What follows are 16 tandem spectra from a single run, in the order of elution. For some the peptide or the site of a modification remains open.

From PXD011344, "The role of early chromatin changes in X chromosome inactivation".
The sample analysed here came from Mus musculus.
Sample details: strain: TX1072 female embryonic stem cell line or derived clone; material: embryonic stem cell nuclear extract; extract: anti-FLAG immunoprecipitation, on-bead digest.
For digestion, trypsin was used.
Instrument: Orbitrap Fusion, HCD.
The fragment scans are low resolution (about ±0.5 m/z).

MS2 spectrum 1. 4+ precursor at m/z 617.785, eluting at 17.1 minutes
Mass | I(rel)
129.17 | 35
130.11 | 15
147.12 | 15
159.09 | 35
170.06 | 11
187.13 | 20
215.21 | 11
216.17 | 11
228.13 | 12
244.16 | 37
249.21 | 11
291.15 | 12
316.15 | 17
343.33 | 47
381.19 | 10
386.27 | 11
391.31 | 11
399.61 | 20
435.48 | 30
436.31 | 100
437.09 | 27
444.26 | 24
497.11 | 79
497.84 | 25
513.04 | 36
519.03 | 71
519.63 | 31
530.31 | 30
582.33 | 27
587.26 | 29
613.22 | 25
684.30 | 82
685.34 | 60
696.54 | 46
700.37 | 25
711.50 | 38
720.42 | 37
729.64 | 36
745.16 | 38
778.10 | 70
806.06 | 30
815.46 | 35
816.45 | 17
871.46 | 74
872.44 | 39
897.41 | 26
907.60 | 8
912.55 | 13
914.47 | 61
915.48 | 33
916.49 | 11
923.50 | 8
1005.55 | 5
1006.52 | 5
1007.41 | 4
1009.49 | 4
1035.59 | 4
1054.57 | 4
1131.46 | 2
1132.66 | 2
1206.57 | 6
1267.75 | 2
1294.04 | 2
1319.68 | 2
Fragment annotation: y1-H2O (129.17); y1 (147.12); immonium W (159.09); y2-H2O (216.17); y3 (291.15); b2 (316.15); y6++ (343.33); y12+++ (435.48); y8++ (436.31); b3 (444.26); y15+++ (519.03); b12++ (696.54); y14++ (729.64); y15++ (778.10); b6 (815.46); b6 13C (816.45); y8 (871.46); y8 13C (872.44); b7-NH3 (897.41); b7 (914.47); b7 13C (915.48); y21-H2O++ (1132.66); y11 (1206.57)
Match: WEQKENVPPGPEAC[+31.9898]SVHQEGSK
Match confidence: high
Bonds covered: 12 of 21 | From protein: LIM domain and actin-binding protein 1 (Lima1, Q9ERG0) | Protein positions: 301-322 | Protein's organism: Mus musculus

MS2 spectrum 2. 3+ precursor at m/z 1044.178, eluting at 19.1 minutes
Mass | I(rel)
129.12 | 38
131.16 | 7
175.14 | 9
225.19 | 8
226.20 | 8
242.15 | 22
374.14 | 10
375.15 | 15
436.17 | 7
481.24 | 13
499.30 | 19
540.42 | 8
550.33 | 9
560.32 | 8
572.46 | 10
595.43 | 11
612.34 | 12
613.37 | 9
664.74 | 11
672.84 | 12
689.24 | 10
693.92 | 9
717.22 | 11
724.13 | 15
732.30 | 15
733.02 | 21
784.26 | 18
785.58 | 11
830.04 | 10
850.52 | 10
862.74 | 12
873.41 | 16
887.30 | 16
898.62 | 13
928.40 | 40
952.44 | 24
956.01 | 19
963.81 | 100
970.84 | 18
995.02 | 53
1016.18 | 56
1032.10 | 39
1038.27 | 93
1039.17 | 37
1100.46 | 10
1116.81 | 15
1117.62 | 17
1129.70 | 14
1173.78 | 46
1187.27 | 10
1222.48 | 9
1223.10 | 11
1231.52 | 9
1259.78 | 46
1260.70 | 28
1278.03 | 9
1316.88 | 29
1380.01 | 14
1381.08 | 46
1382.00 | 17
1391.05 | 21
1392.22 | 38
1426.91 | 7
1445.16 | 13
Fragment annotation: y1 (175.14); b2-NH3 (225.19); b2 (242.15); y4 (374.14); b4-H2O (481.24); b4 (499.30); y11++ (550.33); y6 (560.32); b5-NH3 (595.43); b5 (612.34); y7 (689.24); b13++ (732.30); b7 (784.26); y9 (873.41); b16++ (887.30); b17++ (952.44); y18++ (956.01); y27+++ (963.81); parent-H2O+++ (1038.27); y21++ (1117.62); b20++ (1129.70); y22++ (1173.78); y23++ (1231.52); y24++ (1259.78); y25++ (1316.88); y26++ (1381.08); y27++ (1445.16)
Match: LQKELGDIQ[+0.9840]GHSRPVNEEPEPSEADAAGR
Match confidence: low
Other contenders: LQKELGDIQGHSRPVN[+0.9840]EEPEPSEADAAGR - very low; LQKELGDIQGHSRPVNEEPEPSEADAAGR at M+1 - very low
From protein: Sperm antigen with calponin homology and coiled-coil domains 1 (Specc1, A0A0J9YTU3) | Protein positions: 763-791 | Protein's organism: Mus musculus

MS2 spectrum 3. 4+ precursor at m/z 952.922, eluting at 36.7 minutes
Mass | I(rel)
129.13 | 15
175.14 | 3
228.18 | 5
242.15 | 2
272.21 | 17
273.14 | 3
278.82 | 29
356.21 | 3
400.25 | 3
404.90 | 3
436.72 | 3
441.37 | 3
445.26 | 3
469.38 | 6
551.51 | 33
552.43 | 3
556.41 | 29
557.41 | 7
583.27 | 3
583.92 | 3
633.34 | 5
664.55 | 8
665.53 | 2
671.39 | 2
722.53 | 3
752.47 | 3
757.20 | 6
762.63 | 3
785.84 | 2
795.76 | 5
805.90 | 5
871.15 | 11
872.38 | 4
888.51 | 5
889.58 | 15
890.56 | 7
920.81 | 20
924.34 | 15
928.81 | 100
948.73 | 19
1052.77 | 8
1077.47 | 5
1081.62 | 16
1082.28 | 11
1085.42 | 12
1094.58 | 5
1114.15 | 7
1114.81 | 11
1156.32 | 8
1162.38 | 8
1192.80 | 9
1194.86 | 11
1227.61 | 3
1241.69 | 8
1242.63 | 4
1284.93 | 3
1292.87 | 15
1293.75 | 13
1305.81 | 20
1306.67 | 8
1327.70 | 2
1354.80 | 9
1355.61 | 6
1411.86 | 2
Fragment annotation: none made
Match: unidentified

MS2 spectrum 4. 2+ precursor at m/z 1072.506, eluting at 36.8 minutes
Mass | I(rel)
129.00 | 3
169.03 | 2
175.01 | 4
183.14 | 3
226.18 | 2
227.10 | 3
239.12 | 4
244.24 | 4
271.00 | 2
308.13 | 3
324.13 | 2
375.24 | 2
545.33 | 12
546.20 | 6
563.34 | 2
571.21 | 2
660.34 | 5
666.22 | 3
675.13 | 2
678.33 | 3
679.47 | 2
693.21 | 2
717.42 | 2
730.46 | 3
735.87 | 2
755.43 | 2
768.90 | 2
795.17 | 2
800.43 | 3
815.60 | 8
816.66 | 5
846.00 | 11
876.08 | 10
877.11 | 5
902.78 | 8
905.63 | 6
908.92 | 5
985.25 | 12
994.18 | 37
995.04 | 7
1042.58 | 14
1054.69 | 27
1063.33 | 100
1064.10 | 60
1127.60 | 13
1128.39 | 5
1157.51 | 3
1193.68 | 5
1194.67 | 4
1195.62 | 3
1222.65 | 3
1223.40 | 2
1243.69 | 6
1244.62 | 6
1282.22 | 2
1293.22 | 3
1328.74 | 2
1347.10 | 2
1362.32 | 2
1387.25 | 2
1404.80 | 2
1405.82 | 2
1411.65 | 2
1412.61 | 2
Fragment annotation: b2 (129.00); y1 (175.01); y2-H2O (244.24); y3 (375.24); y5 (545.33); y6 (660.34); b7 (666.22); y12++ (675.13); y7 (717.42); b17-H2O++ (876.08); b19++ (985.25); parent-H2O++ (1063.33)
Match: GAMTSSMERDFGRGDIGLSR at M+1
Match confidence: moderate

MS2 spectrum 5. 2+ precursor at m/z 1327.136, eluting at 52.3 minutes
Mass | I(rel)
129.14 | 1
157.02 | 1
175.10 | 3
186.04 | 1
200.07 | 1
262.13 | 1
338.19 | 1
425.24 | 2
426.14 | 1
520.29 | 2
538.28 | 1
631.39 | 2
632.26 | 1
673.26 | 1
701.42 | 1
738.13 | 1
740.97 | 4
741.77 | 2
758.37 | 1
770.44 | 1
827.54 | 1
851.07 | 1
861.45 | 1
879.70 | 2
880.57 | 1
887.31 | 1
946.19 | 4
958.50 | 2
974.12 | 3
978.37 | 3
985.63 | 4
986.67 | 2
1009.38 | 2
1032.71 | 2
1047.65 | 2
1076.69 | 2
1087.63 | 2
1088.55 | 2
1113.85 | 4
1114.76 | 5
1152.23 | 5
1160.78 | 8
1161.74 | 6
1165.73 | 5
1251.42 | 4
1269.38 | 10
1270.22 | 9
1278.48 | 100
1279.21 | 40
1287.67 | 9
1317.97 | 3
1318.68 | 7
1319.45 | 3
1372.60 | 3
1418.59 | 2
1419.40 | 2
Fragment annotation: y1 (175.10); b9 (958.50); y9 (985.63); y9 13C (986.67); parent-H3PO4++ (1278.48); parent-H2O++ (1317.97); b13 (1372.60)
Match: ISHSLYSGIEGLDES[+79.9663]PTRNAALSR
Match confidence: high
Bonds covered: 4 of 23 | From protein: Partitioning defective 3 homolog (Pard3, Q99NH2) | Protein positions: 714-737 | Protein's organism: Mus musculus

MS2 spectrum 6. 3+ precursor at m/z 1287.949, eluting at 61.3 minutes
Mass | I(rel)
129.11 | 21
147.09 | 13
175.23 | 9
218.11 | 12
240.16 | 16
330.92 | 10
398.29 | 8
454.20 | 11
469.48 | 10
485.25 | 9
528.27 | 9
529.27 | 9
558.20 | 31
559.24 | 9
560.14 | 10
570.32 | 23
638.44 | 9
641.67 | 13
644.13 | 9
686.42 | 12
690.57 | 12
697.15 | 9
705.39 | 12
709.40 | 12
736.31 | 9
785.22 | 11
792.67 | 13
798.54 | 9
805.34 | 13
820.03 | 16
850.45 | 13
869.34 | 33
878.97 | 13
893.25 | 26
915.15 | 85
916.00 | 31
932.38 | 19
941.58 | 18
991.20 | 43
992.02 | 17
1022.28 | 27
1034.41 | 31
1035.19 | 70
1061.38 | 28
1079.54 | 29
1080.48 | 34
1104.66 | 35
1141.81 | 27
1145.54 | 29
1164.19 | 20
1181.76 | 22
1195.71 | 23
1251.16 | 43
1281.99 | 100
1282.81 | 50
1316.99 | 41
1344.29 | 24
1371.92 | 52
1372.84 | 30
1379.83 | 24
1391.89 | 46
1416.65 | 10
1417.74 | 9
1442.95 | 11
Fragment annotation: y1-H2O (129.11); y1 (147.09); y2 (218.11); b2-H2O (240.16); y8++ (469.48); b6 (558.20); b6 13C (559.24); b7 (705.39); y14++ (792.67); y16++ (893.25); y18++ (991.20); b11 (1079.54); y22++ (1164.19); y10 (1181.76); y24++ (1251.16); parent-H2O+++ (1281.99); y27++ (1391.89)
Match: KEAGGDFGSETPALSSSGDSPVNSLSTTEDTYRVSLAK at M+1
Match confidence: high
Bonds covered: 12 of 37 | From protein: Protein TANC1 (Tanc1, Q0VGY8) | Protein positions: 18-55 | Protein's organism: Mus musculus

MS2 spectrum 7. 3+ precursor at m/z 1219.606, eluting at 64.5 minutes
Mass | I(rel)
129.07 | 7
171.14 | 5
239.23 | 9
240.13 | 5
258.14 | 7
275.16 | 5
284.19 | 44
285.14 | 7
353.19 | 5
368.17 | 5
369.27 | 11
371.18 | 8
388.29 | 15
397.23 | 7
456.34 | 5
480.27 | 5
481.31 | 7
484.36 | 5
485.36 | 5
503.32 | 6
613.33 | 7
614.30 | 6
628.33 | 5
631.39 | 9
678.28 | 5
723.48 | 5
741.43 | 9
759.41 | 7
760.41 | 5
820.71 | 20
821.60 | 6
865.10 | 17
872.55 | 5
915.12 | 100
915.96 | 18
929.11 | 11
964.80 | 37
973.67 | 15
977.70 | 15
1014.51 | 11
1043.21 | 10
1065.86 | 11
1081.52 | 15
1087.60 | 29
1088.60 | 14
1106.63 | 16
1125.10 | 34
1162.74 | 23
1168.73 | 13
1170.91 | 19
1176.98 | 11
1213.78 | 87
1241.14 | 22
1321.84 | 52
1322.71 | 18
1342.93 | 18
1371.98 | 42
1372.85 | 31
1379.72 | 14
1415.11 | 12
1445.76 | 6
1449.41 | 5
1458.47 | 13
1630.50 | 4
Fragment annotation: none made
Match: unidentified

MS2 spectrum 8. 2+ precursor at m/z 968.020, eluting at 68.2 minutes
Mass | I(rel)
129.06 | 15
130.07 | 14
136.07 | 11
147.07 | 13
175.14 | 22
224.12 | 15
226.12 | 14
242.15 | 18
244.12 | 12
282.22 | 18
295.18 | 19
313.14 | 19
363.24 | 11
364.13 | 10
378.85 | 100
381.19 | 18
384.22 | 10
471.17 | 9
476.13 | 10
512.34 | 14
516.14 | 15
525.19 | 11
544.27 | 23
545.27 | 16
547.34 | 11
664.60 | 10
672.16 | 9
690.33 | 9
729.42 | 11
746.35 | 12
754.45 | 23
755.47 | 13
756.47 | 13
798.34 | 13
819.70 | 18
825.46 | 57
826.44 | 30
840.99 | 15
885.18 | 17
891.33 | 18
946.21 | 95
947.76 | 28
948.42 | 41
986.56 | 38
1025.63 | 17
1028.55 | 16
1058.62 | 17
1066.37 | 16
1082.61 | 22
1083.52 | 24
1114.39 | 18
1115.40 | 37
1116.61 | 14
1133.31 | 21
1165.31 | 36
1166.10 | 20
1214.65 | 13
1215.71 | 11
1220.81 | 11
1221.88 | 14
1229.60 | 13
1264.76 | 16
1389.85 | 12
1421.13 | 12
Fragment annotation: y1-H2O (129.06); y1 (147.07); y2-H2O (242.15); y4 (476.13); y6 (690.33); y13++ (729.42); b8 (948.42); y9 (986.56); b9-NH3 (1028.55); y10 (1115.40); y11 (1214.65); y11 13C (1215.71)
Match: LCFLDKVEPQATISEIK at M+1
Match confidence: very high
Bonds covered: 7 of 16 | From protein: Very-long-chain enoyl-CoA reductase (Tecr, Q9CY27) | Protein positions: 17-33 | Protein's organism: Mus musculus

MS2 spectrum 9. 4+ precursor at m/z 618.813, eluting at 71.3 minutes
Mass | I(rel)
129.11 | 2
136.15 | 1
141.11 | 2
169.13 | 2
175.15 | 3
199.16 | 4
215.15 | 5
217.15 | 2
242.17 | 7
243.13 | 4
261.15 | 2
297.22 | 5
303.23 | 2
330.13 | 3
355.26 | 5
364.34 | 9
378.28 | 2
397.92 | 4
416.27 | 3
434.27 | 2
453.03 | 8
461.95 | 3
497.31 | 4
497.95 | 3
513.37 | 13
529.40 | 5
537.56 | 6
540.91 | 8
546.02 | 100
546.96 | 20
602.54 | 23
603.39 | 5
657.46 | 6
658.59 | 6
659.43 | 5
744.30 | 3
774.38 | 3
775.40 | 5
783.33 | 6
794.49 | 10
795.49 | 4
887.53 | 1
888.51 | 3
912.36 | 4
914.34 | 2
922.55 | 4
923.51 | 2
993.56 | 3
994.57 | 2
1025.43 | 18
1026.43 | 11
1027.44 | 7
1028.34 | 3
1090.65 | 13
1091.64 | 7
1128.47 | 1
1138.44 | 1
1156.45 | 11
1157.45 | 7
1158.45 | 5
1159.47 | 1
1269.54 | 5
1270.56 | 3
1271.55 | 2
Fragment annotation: y1 (175.15); a2 (215.15); y2 (303.23); y6++ (397.92); y3 (416.27); y7++ (461.95); y8++ (497.31); y4 (529.40); y9++ (546.02); y10++ (602.54); y5 (657.46); y6 (794.49); y6 13C (795.49); b9 (912.36); y7 (922.55); y7 13C (923.51); y8 (993.56); y8 13C (994.57); y9 (1090.65); y9 13C (1091.64); b11 (1156.45); b11 13C (1157.45); b12 (1269.54); b12 13C (1270.56)
Match: IEAAHCLACD[-18.0106]M[+15.9949]LIPAQHQLLQR
Match confidence: moderate

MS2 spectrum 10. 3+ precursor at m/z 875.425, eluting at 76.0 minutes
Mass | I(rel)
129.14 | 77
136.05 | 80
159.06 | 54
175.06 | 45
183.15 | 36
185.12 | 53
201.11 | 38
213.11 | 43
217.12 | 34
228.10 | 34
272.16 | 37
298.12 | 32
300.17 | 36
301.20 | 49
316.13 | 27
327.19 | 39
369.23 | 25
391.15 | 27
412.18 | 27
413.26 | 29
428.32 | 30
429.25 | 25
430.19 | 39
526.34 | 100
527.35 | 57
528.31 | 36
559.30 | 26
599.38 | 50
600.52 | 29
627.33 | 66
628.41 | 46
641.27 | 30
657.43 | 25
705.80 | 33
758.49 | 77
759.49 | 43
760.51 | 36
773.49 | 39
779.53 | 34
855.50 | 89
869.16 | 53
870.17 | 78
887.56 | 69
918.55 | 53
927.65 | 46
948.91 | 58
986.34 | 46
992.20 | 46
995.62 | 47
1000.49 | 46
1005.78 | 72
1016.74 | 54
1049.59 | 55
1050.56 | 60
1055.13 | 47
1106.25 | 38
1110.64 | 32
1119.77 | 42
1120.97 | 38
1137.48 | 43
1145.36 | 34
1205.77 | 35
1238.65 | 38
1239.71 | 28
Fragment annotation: y1-H2O (129.14); immonium Y (136.05); a2 (185.12); b2 (213.11); y3 (301.20); b3 (327.19); y4-NH3 (412.18); y4 (429.25); y5 (526.34); b5 (559.30); y6 (627.33); y7 (758.49); y7 13C (759.49); b7 (773.49); b9 (1000.49); y9 (1049.59)
Match: VLNMTVDVQSPVCTSYQMTPQGPK at M+1
Match confidence: low
Other contenders: VLNMTVDVQSPVCTSYQ[+0.9840]MTPQGPK - very low; VLNMTVDVQSPVCTSYQMTPQ[+0.9840]GPK - very low
From protein: Inner centromere protein (Incenp, Q9WU62) | Protein positions: 757-780 | Protein's organism: Mus musculus

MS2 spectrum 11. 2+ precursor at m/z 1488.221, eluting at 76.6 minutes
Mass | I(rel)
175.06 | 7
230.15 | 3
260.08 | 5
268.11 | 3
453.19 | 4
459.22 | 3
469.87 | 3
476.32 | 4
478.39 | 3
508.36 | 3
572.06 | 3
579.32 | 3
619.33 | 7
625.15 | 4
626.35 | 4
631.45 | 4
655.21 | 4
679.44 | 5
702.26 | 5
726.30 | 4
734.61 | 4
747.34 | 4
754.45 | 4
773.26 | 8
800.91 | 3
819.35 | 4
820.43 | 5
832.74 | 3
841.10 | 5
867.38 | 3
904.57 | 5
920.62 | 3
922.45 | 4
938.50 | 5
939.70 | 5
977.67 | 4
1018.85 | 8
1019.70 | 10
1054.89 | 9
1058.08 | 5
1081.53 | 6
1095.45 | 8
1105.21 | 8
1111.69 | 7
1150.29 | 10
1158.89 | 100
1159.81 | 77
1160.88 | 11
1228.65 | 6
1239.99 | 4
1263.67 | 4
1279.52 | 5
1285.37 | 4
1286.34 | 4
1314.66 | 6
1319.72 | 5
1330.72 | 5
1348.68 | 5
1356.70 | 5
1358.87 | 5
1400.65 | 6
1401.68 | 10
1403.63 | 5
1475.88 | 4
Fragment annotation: y1 (175.06); y3 (453.19); b4 (508.36); b5 (655.21); b6 (754.45); y6 (819.35); b7 (867.38); b8-H2O (920.62); b8 (938.50); y18++ (1054.89); y8 (1081.53); y9 (1228.65); y23++ (1348.68); y10 (1356.70)
Match: FMQTFVLAPEGSVPNKFYVHNDMFR at M+1
Match confidence: moderate
Other contenders: FMQTFVLAPEGSVPN[+0.9840]KFYVHNDMFR - very low
From protein: Ras GTPase-activating protein-binding protein 2 (G3bp2, P97379) | Protein positions: 108-132 | Protein's organism: Mus musculus

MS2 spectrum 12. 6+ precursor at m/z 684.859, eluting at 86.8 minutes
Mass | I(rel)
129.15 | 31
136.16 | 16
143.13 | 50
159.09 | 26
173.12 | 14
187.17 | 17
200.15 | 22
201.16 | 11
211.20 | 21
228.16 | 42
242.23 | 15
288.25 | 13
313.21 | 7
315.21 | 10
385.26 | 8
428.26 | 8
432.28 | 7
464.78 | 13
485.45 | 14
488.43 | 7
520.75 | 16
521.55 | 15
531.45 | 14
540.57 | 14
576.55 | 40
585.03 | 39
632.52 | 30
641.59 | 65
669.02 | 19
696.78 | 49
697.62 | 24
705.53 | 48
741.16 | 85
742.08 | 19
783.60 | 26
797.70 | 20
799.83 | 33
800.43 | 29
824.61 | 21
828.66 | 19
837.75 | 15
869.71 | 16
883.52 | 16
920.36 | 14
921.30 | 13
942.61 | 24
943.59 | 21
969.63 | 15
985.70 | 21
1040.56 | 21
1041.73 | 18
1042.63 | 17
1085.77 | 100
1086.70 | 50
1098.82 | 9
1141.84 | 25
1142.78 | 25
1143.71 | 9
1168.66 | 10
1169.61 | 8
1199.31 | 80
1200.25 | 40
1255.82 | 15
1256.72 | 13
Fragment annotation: y1-H2O (129.15); a2 (200.15); b2-NH3 (211.20); b2 (228.16); b3 (315.21); b4 (428.26); y3 (432.28); y8++ (485.45); y4 (531.45); y10++ (585.03); y5 (632.52); y11++ (641.59); y12++ (705.53); y13++ (741.16); y14++ (797.70); b21+++ (799.83); b7 (800.43); b22+++ (837.75); y8 (969.63); y9 (1040.56); b20++ (1141.84); y10 (1168.66); y10 13C (1169.61); b21++ (1199.31); b22++ (1255.82)
Match: VQSLQDEVAFLRSNHEEEVADLLAQIQASHITVERK at M+1
Match confidence: high
Bonds covered: 16 of 35 | From protein: Neurofilament medium polypeptide (Nefm, P08553) | Protein positions: 222-257 | Protein's organism: Mus musculus

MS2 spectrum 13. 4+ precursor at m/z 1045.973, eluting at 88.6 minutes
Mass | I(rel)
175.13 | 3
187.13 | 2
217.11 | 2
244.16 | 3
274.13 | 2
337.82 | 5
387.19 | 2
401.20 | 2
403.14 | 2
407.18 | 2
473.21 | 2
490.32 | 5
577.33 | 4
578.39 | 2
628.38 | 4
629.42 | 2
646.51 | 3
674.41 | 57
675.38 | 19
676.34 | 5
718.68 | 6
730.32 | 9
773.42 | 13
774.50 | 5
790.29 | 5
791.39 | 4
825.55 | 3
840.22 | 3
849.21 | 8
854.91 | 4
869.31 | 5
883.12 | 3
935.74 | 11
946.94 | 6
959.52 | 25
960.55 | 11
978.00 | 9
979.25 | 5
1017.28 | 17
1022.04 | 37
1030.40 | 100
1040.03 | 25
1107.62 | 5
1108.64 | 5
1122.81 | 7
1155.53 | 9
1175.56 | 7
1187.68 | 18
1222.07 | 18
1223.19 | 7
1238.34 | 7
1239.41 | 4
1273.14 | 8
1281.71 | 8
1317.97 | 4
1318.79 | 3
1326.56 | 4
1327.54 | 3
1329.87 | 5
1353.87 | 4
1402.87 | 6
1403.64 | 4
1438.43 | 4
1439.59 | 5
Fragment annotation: y1 (175.13); y6++ (337.82); y7++ (387.19); b4-H3PO4 (407.18); y4 (490.32); y5 (577.33); y6 (674.41); y6 13C (675.38); b6 (730.32); y7 (773.42); y7 13C (774.50); b26+++ (935.74); y9 (959.52); y9 13C (960.55); b20++ (1108.64); y11 (1175.56); b24++ (1281.71); b26-H3PO4++ (1353.87); b26++ (1402.87)
Match: LSHS[+79.9663]PQPPNLGDPVEHLSETSGDSLEAMSEGEVPSPFAR
Match confidence: low
Other contenders: LS[+79.9663]HSPQPPNLGDPVEHLSETSGDSLEAMSEGEVPSPFAR - very low; LSHSPQPPNLGDPVEHLS[+79.9663]ETSGDSLEAMSEGEVPSPFAR - very low

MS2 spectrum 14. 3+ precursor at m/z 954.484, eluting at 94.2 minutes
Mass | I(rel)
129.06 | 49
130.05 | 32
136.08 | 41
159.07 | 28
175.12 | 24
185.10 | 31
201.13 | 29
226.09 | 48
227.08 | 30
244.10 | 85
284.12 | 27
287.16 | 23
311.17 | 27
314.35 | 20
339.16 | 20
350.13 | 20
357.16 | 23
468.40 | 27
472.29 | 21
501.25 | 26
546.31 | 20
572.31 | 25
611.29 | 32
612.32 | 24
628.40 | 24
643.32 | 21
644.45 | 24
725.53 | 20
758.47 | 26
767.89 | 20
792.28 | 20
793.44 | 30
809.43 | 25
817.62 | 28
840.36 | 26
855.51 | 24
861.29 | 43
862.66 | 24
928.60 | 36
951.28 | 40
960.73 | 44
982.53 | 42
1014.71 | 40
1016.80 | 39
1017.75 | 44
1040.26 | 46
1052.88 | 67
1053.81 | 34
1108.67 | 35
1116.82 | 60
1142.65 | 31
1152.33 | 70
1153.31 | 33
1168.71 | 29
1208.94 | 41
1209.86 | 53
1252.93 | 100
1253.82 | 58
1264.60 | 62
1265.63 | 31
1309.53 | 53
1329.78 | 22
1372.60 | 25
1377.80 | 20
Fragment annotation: immonium Y (136.08); y1 (175.12); b2-H2O (226.09); b2 (244.10); b3-H2O (339.16); b3 (357.16); b6-H2O (611.29); y5 (644.45); y15++ (960.73); y8 (1014.71); y16++ (1016.80); y17++ (1052.88); y20++ (1209.86); y21++ (1252.93); y10 (1264.60); y10 13C (1265.63); y22++ (1309.53); y11 (1377.80)
Match: ENISNAQ[+0.9840]ALLEYHLSYLQEVEQLR
Match confidence: low
Other contenders: ENISNAQALLEYHLSYLQEVEQLR at M+1 - very low; ENISN[+0.9840]AQALLEYHLSYLQEVEQLR - very low; ENISNAQALLEYHLSYLQEVEQ[+0.9840]LR - very low

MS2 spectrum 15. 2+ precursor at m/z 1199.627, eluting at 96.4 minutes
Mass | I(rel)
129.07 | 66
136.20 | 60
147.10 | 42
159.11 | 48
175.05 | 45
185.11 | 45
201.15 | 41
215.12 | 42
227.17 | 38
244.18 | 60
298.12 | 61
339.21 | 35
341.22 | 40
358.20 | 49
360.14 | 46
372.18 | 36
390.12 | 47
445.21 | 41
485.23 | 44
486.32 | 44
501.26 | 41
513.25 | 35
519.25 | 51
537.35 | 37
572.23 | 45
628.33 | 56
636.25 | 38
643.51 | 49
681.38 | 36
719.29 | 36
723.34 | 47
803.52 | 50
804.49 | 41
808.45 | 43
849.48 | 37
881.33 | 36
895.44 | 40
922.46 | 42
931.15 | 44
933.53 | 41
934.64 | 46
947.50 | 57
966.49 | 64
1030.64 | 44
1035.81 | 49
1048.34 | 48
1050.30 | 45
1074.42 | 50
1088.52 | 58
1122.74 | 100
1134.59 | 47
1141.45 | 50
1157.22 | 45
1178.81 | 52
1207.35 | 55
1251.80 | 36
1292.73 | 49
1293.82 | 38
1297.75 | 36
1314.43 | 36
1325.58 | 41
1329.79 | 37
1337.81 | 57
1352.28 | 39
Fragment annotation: y1-H2O (129.07); y1 or a2 (147.10); b2 (175.05); y2 (244.18); y3 (358.20); b4-H2O (372.18); b4 (390.12); b5-H2O (519.25); b5 (537.35); b6 (636.25); y7 (803.52); y16++ (931.15); y9 (1030.64); y11 (1292.73); y11 13C (1293.82)
Match: SSQSFVQLDLDFNLGFLKNPK at M+1
Match confidence: very high
Bonds covered: 9 of 20 | From protein: Putative helicase MOV-10 (Mov10, P23249) | Protein positions: 884-904 | Protein's organism: Mus musculus

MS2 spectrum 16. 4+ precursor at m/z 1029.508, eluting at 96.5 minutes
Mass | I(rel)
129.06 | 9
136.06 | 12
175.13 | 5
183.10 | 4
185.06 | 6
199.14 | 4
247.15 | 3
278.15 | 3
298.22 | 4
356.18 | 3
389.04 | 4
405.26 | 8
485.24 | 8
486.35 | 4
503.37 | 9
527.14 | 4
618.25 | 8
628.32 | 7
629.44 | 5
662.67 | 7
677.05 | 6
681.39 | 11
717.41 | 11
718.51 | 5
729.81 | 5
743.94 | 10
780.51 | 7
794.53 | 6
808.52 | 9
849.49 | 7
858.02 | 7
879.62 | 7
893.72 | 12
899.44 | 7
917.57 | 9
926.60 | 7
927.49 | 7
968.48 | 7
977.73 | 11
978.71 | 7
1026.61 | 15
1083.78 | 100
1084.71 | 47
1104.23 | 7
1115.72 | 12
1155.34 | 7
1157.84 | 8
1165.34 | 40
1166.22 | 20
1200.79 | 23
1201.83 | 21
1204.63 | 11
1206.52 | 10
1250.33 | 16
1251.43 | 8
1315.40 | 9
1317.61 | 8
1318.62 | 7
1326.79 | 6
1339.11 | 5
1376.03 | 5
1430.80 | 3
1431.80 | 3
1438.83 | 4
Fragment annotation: immonium Y (136.06); y1 (175.13); b3 (405.26); y4 (503.37); y5 (618.25); y6 (717.41); b12++ (743.94); b13++ (808.52); b14++ (858.02); b15++ (893.72); y8-H2O (899.44); y8 (917.57); b8 (968.48); y18++ (977.73); y20++ (1083.78); y21++ (1165.34); y22++ (1200.79); y11 (1204.63); y23++ (1250.33); y12 (1317.61); y12 13C (1318.62); y13 (1430.80); y13 13C (1431.80)
Match: KLYPSESYLQNYEVAYPDCSPVHLISEASLVDLNTR at M+1
Match confidence: high
Bonds covered: 16 of 35 | From protein: Mitochondrial amidoxime reducing component 2 (Mtarc2, Q922Q1) | Protein positions: 193-228 | Protein's organism: Mus musculus